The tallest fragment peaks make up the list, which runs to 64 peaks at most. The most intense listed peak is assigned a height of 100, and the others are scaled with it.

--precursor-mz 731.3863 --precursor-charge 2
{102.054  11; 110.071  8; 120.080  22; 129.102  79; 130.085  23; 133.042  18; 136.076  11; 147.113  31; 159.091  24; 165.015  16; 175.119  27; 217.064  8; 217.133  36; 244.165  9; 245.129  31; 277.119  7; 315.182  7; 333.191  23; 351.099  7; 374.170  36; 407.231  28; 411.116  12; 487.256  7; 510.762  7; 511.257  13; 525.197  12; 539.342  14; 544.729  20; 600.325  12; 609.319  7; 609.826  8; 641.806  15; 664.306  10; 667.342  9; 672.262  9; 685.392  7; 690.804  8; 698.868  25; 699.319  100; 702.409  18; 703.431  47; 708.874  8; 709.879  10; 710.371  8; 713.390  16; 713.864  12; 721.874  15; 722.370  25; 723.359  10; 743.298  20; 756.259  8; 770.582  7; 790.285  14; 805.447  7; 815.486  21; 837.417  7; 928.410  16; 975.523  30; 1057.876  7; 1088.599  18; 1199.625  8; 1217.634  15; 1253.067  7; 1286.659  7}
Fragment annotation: 147.11 = y1 +K | 539.34 = y4 +VRH | 702.41 = y5 +Y | 815.49 = y6 +I | 975.52 = y7 +C[+57.0215] | 1088.60 = y8 +L | 1217.63 = y9 +E | 609.32 = y9(2+) | 245.13 = b2 +PF | 374.17 = b3 +E | 487.26 = b4 +L | 129.10 = y1-18 | 130.09 = y1-17 | 685.39 = y5-17 | 1199.63 = y9-18 | 600.33 = y9-18(2+) | 217.13 = a2 | 722.37 = parent-18(2+) | 102.05 = immonium E | 110.07 = immonium H | 120.08 = immonium F | 133.04 = immonium C(cam) | 136.08 = immonium Y | 609.83 = y9(2+) iso1
Likeliest peptide: PFELC[+57.0215]IYVRHK
P(correct): 99%
Not ruled out: none
Calculated monoisotopic mass: 1460.7598 Da; Mass error: -1.2 ppm; Intensity explained: 44%; Measured neutral mass: 1460.758 Da; Order not fixed by the main ion series: P1-F2, V8-H10

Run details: The fragmentation method was HCD. Material: synthetic peptides.